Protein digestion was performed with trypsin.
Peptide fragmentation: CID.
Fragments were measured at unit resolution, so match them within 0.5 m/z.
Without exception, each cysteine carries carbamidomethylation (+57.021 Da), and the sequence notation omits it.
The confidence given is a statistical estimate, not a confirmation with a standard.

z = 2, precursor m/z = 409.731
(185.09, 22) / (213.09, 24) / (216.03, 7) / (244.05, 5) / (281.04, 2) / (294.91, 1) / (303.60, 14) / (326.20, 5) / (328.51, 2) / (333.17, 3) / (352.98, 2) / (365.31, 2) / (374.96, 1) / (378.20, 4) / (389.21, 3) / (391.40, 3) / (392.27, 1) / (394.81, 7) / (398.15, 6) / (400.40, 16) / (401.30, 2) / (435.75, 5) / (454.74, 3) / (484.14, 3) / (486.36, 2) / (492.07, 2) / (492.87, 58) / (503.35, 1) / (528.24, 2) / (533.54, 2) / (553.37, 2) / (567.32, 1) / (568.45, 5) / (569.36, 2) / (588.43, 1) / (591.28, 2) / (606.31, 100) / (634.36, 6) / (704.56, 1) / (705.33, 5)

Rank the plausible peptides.
* IVLCTGR, near certain

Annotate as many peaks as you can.
185.09 -> a2 | 213.09 -> b2 | 303.60 -> y5++ | 326.20 -> b3 | 333.17 -> y3 | 400.40 -> p-H2O++ | 606.31 -> y5 | 705.33 -> y6

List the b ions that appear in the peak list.
b2 and b3.

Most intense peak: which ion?
At m/z 606.31: y5, corresponding to the last 5 residues (LCTGR), charge 1+.